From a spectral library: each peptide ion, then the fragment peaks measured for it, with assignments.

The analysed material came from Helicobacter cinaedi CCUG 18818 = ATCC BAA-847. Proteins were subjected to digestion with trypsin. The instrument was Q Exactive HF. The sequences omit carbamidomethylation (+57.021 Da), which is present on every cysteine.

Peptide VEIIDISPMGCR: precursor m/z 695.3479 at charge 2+
peak(110.072, 2.80)
peak(129.102, 16.52)
peak(136.076, 3.43)
peak(147.113, 3.71)
peak(157.097, 4.08)
peak(175.119, 5.63) [y1]
peak(182.081, 4.59)
peak(183.113, 3.25)
peak(199.181, 12.95) [II-CO internal]
peak(201.123, 33.35) [a2]
peak(214.118, 5.38)
peak(215.139, 4.32) [EI-CO internal]
peak(227.176, 5.00) [II internal]
peak(229.118, 100.00) [b2]
peak(243.135, 3.16) [EI internal]
peak(258.145, 9.30)
peak(285.192, 3.92)
peak(286.140, 39.82)
peak(297.108, 5.20)
peak(316.151, 3.35) [DIS internal]
peak(342.202, 39.53) [b3]
peak(375.143, 2.51) [y3-NH3]
peak(392.171, 3.83) [y3]
peak(399.225, 2.54)
peak(411.224, 2.71)
peak(429.234, 2.60) [IDIS internal]
peak(457.229, 5.65)
peak(471.245, 3.96) [EIID internal]
peak(570.316, 4.69) [b5]
peak(603.238, 8.68) [y5-NH3]
peak(620.264, 36.06) [y5]
peak(689.287, 2.77) [y6-H2O]
peak(690.270, 4.24) [y6-NH3]
peak(707.297, 58.74) [y6]
peak(820.381, 47.31) [y7]
peak(935.408, 76.37) [y8]
peak(945.552, 2.77)
peak(1048.491, 44.31) [y9]
peak(1076.587, 5.80)
peak(1161.576, 18.40) [y10]
Assignment confidence: 99%